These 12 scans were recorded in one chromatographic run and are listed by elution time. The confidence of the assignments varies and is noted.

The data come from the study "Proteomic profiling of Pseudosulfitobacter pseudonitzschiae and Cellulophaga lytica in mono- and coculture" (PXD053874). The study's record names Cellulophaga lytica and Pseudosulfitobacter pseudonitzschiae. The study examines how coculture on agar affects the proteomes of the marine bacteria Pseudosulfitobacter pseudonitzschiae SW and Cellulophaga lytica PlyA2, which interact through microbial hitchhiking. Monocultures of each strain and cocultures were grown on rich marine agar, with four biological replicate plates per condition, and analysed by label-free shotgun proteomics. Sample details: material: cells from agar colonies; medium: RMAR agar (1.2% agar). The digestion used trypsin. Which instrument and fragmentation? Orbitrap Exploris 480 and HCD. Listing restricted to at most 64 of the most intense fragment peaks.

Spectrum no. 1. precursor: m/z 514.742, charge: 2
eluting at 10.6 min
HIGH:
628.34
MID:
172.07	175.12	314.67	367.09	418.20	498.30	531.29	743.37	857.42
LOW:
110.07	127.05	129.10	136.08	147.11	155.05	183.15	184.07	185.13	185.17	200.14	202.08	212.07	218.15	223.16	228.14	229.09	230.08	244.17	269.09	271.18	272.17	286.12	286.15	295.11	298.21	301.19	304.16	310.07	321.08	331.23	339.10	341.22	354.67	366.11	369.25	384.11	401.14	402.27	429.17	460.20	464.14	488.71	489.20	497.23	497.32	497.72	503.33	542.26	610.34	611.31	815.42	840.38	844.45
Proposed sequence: GNNDPINER (0.99)
Calculated monoisotopic mass: 1027.4683 Da; Share of listed intensity explained: 64%; Cleavages seen: 7 of 8; Protein: Na(+)-translocating NADH-quinone reductase subunit C (nqrC, F0RB63)
Explained peaks: y(5) = 628.34, y(3) = 418.20, b(2) = 172.07, y(1) = 175.12, y(5)++ = 314.67, y(4) = 531.29, y(6) = 743.37, y(7) = 857.42, y(2) = 304.16, b(2)-NH3 = 155.05, b(3)-NH3 = 269.09, internal ND = 230.08, y(5)-NH3 = 611.31, y(7)-NH3 = 840.38, internal IN = 228.14, b(4) = 401.14, internal IN-CO = 200.14, b(3) = 286.12, internal ND-CO = 202.08, y(2)-H2O = 286.15, y(5)-H2O = 610.34, internal NN = 229.09

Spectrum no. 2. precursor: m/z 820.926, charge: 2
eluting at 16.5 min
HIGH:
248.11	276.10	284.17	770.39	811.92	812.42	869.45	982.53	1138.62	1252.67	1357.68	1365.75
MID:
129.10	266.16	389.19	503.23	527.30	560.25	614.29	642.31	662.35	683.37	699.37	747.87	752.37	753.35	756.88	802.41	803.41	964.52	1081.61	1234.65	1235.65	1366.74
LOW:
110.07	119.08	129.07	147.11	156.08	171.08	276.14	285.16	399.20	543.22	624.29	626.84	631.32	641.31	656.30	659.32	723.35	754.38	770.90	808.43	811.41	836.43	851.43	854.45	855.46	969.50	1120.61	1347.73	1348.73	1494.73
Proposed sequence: TC[+71.0371]LNGVLVQDKDHK (0.90)
Protein: Bifunctional purine biosynthesis protein PurH (purH, F0RCD0)
Explained peaks: y(8) = 982.53, b(2) = 276.10, y(11) = 1252.67, prec-NH3++ = 812.42, y(10) = 1138.62, a(2) = 248.11, y(7) = 869.45, y(12) = 1365.75, prec-H2O++ = 811.92, b(12) = 1357.68, y(4) = 527.30, b(3) = 389.19, y(12)++ = 683.37, y(9) = 1081.61, y(8)-H2O = 964.52, y(2)-H2O = 266.16, y(11)-H2O 13C = 1235.65, b(5) = 560.25, y(1)-H2O = 129.10, y(6)-NH3 = 753.35, b(4) = 503.23, b(13)++ = 747.87, y(11)-H2O = 1234.65, y(6)-H2O = 752.37, y(12)-NH3 = 1348.73, y(11)++ = 626.84, a(6) = 631.32, y(3) = 399.20, b(6) = 659.32, y(1) = 147.11, y(12)-H2O = 1347.73, H immonium = 110.07, b(6)-H2O = 641.31, y(10)-H2O = 1120.61, y(7)-H2O = 851.43, b(13) = 1494.73, b(5)-NH3 = 543.22

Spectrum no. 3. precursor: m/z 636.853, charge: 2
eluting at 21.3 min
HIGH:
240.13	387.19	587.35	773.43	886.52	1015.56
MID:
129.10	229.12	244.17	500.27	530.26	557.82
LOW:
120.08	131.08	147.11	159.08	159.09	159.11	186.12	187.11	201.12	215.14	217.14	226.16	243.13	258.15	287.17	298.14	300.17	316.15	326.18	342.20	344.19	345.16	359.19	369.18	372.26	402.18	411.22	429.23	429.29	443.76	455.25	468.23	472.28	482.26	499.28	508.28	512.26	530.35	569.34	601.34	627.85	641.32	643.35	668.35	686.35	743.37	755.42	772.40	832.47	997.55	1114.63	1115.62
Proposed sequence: ASVEIWGTGKPK (0.99)
Calculated monoisotopic mass: 1271.6874 Da; Share of listed intensity explained: 90%; Cleavages seen: 10 of 11; Protein: GDP-L-fucose synthase (fcl, F0R9U2)
Explained peaks: y(7) = 773.43, y(6) = 587.35, y(8) = 886.52, b(4) = 387.19, y(9) = 1015.56, b(3)-H2O = 240.13, y(2) = 244.17, y(1)-H2O = 129.10, internal VE = 229.12, b(5) = 500.27, y(10)++ = 557.82, a(4) = 359.19, y(10) = 1114.63, b(2) = 159.08, y(11)++ = 601.34, b(4)-H2O = 369.18, b(3) = 258.15, y(9)++ = 508.28, b(5)-H2O = 482.26, internal SVE = 316.15, a(5) = 472.28, internal GK = 186.12, y(7)-H2O = 755.42, y(9)-H2O++ = 499.28, b(6) = 686.35, prec-H2O++ = 627.85, y(9)-H2O = 997.55, y(8)++ = 443.76, internal SV = 187.11, y(2)-H2O = 226.16, y(1) = 147.11, W immonium = 159.09, internal VEI = 342.20, internal GTGK = 344.19, internal TGK = 287.17, internal EI-CO = 215.14, a(2) = 131.08, y(3) = 372.26, internal WGT = 345.16, b(6)-H2O = 668.35, internal VE-CO = 201.12, y(6)-H2O = 569.34, b(7) = 743.37, internal EI = 243.13, internal SVE-H2O = 298.14, internal IW = 300.17, internal WGTG = 402.18

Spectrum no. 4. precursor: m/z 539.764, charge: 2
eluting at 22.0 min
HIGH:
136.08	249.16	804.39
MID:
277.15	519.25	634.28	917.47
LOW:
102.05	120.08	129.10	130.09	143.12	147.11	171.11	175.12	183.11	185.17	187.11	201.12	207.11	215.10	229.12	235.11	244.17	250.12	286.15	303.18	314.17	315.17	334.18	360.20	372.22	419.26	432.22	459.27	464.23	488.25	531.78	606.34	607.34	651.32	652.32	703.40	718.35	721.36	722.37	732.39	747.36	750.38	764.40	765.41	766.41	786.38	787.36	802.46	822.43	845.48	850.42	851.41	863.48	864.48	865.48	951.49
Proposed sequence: EVEDFVNAR (0.90)
Calculated monoisotopic mass: 1077.5091 Da; Share of listed intensity explained: 6%; Cleavages seen: 6 of 8; Protein: Alanine--tRNA ligase (alaS, F0RBR1)
Explained peaks: a(2) = 201.12, y(1) = 175.12, y(3) = 360.20, F immonium = 120.08, y(4) = 459.27, a(1) = 102.05, y(5) = 606.34, y(7) = 850.42, y(6) = 721.36, b(2) = 229.12

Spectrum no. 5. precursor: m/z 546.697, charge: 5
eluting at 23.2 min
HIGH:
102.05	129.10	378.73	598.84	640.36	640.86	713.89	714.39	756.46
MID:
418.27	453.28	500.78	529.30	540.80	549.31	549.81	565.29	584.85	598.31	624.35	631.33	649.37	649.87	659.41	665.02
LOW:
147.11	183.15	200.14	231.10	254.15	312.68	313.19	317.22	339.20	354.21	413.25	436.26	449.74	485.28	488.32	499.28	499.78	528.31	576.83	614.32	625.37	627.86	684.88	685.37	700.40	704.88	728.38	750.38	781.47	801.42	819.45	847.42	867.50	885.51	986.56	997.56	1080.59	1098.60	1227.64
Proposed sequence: IKGNPNLTVVGHMTDKNEGVHLISR (0.99)
Calculated monoisotopic mass: 2728.4443 Da; Share of listed intensity explained: 20%; Cleavages seen: 12 of 24; Protein: Thiamine-monophosphate kinase (thiL, F0R9K3)
Explained peaks: E immonium = 102.05, y(16)+++ = 598.31, y(17)+++ = 631.33, y(15)+++ = 565.29, y(18)+++ = 665.02, b(6) = 624.35, y(15)++ = 847.42, y(5) = 625.37, y(5)++ = 313.19, y(13)++ = 750.38, y(12)++ = 684.88, y(4) = 488.32, y(6)-NH3++ = 354.21, b(4) = 413.25, y(7) = 781.47, b(6)++ = 312.68, y(10)++ = 576.83
Likely interfering peptide: KAPGVVYREPVTEPLQTGIK [z=4] - y(1) = 147.11, b(2) = 200.14, y(3) = 317.22, y(4) = 418.27, b(5) = 453.28, y(6) = 659.41, y(7) = 756.46, y(8) = 885.51, y(9) = 986.56

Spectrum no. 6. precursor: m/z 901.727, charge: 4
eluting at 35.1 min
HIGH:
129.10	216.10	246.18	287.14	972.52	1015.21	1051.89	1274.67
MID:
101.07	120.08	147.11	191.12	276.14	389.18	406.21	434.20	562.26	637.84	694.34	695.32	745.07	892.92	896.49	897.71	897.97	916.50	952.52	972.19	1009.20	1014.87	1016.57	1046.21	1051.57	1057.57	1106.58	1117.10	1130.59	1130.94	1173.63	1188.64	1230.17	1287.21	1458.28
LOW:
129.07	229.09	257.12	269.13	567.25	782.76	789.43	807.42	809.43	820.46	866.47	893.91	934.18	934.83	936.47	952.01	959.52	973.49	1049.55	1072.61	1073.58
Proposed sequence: TNAFQQNNNILISDKATINTKPQLEIFADDVK (0.99)
Calculated monoisotopic mass: 3602.8580 Da; Share of listed intensity explained: 70%; Cleavages seen: 20 of 31; Protein: FeS assembly protein SufD (Celly_1515, F0R9K7)
Explained peaks: b(3) = 287.14, b(2) = 216.10, y(11) = 1274.67, y(27)+++ 13C = 1015.21, y(26)+++ 13C = 972.52, y(2) = 246.18, y(1)-H2O = 129.10, y(22)++ = 1230.17, y(20)++ = 1117.10, y(27)+++ = 1014.87, F immonium = 120.08, y(11)++ = 637.84, b(4) = 434.20, y(26)+++ = 972.19, y(21)++ = 1173.63, Q immonium = 101.07, y(1) = 147.11, y(28)+++ = 1057.57, y(29)+++ = 1106.58, a(4) = 406.21, y(20)+++ = 745.07, y(16)++ = 916.50, internal FQ = 276.14, b(5) = 562.26, y(6) = 694.34, y(17)++ = 952.01, y(7) = 807.42, y(22)+++ = 820.46, y(8) = 936.47, y(19)++ = 1073.58, y(7)-H2O = 789.43, y(14)++ = 809.43, y(9) = 1049.55, y(25)+++ = 934.18, y(21)+++ = 782.76, b(3)-H2O = 269.13, internal NN = 229.09, internal QQ = 257.12

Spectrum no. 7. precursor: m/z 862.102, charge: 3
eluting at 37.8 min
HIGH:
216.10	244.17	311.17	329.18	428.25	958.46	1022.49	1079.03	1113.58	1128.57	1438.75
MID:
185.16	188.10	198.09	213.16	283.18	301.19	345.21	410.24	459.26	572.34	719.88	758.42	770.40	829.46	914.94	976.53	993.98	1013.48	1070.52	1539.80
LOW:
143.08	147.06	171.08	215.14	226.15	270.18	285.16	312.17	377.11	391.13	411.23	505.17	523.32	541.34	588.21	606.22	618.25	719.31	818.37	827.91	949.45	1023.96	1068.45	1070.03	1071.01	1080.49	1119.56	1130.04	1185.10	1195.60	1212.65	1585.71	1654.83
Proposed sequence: NTIVIGASC[+71.0371]DTPEVHFAWLNTPK (0.90)
Protein: Thioredoxin peroxidase (Celly_3027, F0RCW2)
Explained peaks: y(18)++ = 1022.49, b(3) = 329.18, b(4) = 428.25, y(19)++ = 1079.03, b(3)-H2O = 311.17, b(2) = 216.10, y(12) = 1438.75, y(20)++ = 1128.57, y(2) = 244.17, y(16)++ = 958.46, y(9) = 1113.58, b(2)-H2O = 198.09, a(3) = 301.19, y(12)++ = 719.88, y(13)++ = 770.40, a(2) = 188.10, y(17)++ = 993.98, y(15)++ = 914.94, y(8) = 976.53, y(7) = 829.46, y(18)-H2O++ = 1013.48, internal IV-CO = 185.16, y(19)-NH3++ = 1070.52, y(5) = 572.34, y(6) = 758.42, b(4)-H2O = 410.24, internal IV = 213.16, y(4) = 459.26, y(3) = 345.21, y(13) = 1539.80, y(10) = 1212.65, b(5) = 541.34, y(20)-H2O++ = 1119.56, y(21)++ = 1185.10, y(14)++ = 827.91, y(2)-H2O = 226.15, b(4)-NH3 = 411.23, y(14) = 1654.83, y(16)-H2O++ = 949.45, internal SC[+71.0371]D = 377.11, b(5)-H2O = 523.32, internal TI = 215.14, internal VIG = 270.18, internal C[+71.0371]DT = 391.13

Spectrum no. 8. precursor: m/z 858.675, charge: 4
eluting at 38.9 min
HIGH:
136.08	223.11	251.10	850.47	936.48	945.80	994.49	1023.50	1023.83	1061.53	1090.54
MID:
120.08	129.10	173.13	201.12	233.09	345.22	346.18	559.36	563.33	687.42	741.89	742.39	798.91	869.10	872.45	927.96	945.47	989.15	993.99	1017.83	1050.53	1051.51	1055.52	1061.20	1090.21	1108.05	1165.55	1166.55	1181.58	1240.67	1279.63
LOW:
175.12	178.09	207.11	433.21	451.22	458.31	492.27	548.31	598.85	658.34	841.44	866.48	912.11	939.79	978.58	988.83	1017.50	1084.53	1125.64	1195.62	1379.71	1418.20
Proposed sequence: YSISFTENKFDLDQFNNQDFKYQTLGIR (0.99)
Calculated monoisotopic mass: 3430.6470 Da; Share of listed intensity explained: 79%; Cleavages seen: 22 of 27; Protein: Outer membrane protein beta-barrel domain-containing protein (Celly_0699, F0RBR7)
Explained peaks: y(25)+++ 13C = 1023.83, Y immonium = 136.08, y(25)+++ = 1023.50, y(24)+++ = 994.49, y(26)+++ 13C = 1061.53, y(27)+++ 13C = 1090.54, y(15)++ = 936.48, b(2) = 251.10, y(7) = 850.47, y(23)+++ 13C = 945.80, a(2) = 223.11, y(19)++ = 1181.58, y(16)++ = 993.99, y(14)++ = 872.45, b(3)-H2O = 346.18, F immonium = 120.08, y(23)+++ = 945.47, internal SI-CO = 173.13, y(27)+++ = 1090.21, y(13)++ = 798.91, y(9)++ = 563.33, y(26)+++ = 1061.20, y(6) = 687.42, internal SI = 201.12, y(17)++ = 1050.53, y(12)++ 13C = 742.39, y(15)-NH3++ = 927.96, y(18)++ = 1108.05, y(5) = 559.36, y(12)++ = 741.89, y(10) = 1240.67, b(2)-H2O = 233.09, y(3) = 345.22, y(1) = 175.12, y(9) = 1125.64, y(8) = 978.58, b(4) = 451.22, y(4) = 458.31, b(4)-H2O = 433.21

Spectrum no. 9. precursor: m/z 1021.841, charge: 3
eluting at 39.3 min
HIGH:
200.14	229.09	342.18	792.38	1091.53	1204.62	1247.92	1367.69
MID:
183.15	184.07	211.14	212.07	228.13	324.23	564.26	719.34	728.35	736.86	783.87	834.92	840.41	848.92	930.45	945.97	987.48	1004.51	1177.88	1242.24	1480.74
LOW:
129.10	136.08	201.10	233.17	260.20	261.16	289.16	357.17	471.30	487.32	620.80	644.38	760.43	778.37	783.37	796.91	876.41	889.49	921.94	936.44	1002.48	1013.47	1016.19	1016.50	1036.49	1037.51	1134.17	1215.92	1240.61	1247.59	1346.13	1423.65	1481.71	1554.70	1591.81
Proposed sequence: NIEKEFDHNLSQQIYLSDESWNIIK (0.99)
Calculated monoisotopic mass: 3062.4985 Da; Share of listed intensity explained: 47%; Cleavages seen: 17 of 24; Protein: Uncharacterized protein (Celly_2764, F0RB04)
Explained peaks: b(13)++ = 792.38, y(9) = 1091.53, y(11) = 1367.69, a(2) = 200.14, y(10) = 1204.62, b(14)++ = 848.92, b(12)++ = 728.35, y(8) = 1004.51, b(2) = 228.13, b(15)++ = 930.45, b(13)-NH3++ = 783.87, b(9)++ = 564.26, b(12)-H2O++ = 719.34, y(8)-NH3 = 987.48, b(14)-NH3++ = 840.41, Y immonium = 136.08, b(8) = 1013.47, y(2) = 260.20, y(7) = 889.49, b(10) = 1240.61, b(10)++ = 620.80, b(3) = 357.17, b(7) = 876.41, b(13)-H2O++ = 783.37, y(6) = 760.43, b(22)++ = 1346.13, y(1)-H2O = 129.10, y(13)-NH3 = 1591.81, y(4) = 487.32, b(15)-NH3++ = 921.94

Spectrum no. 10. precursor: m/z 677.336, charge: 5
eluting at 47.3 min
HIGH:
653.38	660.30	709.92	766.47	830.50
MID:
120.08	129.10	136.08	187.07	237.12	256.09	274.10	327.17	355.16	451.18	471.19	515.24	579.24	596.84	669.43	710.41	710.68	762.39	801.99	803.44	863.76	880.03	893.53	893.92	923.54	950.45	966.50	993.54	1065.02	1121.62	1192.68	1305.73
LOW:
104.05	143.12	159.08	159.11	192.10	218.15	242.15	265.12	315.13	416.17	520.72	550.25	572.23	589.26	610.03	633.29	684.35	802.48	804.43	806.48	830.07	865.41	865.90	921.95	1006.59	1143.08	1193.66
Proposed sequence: YTVADMITGFGVAEAAKHYYDIYGGTVEGKR (0.60)
Explained peaks: Y immonium = 136.08, F immonium = 120.08, y(8) = 803.44, a(2) = 237.12, y(24)+++ = 863.76, y(9) = 966.50, M immonium = 104.05, y(23)+++ = 830.07, b(2) = 265.12, b(5) = 550.25

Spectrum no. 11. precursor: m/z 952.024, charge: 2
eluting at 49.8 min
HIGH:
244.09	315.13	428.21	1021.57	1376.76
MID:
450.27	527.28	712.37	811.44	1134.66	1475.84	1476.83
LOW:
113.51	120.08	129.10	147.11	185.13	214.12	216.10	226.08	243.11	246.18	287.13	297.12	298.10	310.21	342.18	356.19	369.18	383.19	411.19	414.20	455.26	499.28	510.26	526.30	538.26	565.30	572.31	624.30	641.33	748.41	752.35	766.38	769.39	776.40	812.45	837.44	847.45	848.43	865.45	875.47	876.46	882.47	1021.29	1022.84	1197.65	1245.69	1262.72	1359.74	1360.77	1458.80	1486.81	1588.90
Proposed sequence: NEALVNQLPLVFDGFVK (0.99)
Calculated monoisotopic mass: 1902.0251 Da; Share of listed intensity explained: 88%; Cleavages seen: 13 of 16; Protein: Putative outer membrane protein (Celly_1932, F0RD54)
Explained peaks: y(9) = 1021.57, b(3) = 315.13, b(2) = 244.09, b(4) = 428.21, y(12) = 1376.76, y(10) = 1134.66, y(6) = 712.37, y(13) = 1475.84, y(4) = 450.27, b(5) = 527.28, y(7) = 811.44, b(8) = 882.47, y(11) = 1262.72, y(5) = 565.30, b(7)-NH3 = 752.35, b(7) = 769.39, b(8)-NH3 = 865.45, internal PLVFD = 572.31, b(4)-NH3 = 411.19, internal VNQ = 342.18, a(2) = 216.10, internal NQ = 243.11, b(6) = 641.33, y(11)-NH3 = 1245.69, F immonium = 120.08, internal LVNQ = 455.26, b(2)-H2O = 226.08, internal AL = 185.13, internal NQL = 356.19, y(14) = 1588.90, a(5) = 499.28, b(3)-NH3 = 298.10, b(6)-NH3 = 624.30, b(5)-NH3 = 510.26, y(13)-NH3 = 1458.80, y(1) = 147.11, y(1)-H2O = 129.10, y(12)-NH3 = 1359.74, internal VN = 214.12, a(3) = 287.13, internal PLV = 310.21, b(3)-H2O = 297.12, y(2) = 246.18

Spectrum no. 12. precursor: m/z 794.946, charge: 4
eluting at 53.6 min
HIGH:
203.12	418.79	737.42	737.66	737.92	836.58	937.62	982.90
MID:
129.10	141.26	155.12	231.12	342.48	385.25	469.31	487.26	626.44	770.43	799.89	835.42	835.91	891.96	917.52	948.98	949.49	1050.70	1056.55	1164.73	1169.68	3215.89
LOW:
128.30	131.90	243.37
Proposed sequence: VMPVYHIVETAKEAMEALNITPIIKPIR (0.90)
Calculated monoisotopic mass: 3175.7501 Da; Share of listed intensity explained: 65%; Cleavages seen: 8 of 27; Protein: Peptidase T (pepT, F0RG00)
Explained peaks: y(7) = 836.58, y(26)++++ 13C = 737.66, a(2) = 203.12, y(26)++++ 13C2 = 737.92, y(8) = 937.62, y(7)++ = 418.79, y(26)++++ = 737.42, y(26)+++ = 982.90, y(8)++ = 469.31, b(2) = 231.12, y(10) = 1164.73, y(3) = 385.25, y(24)+++ = 917.52, y(9) = 1050.70, y(5) = 626.44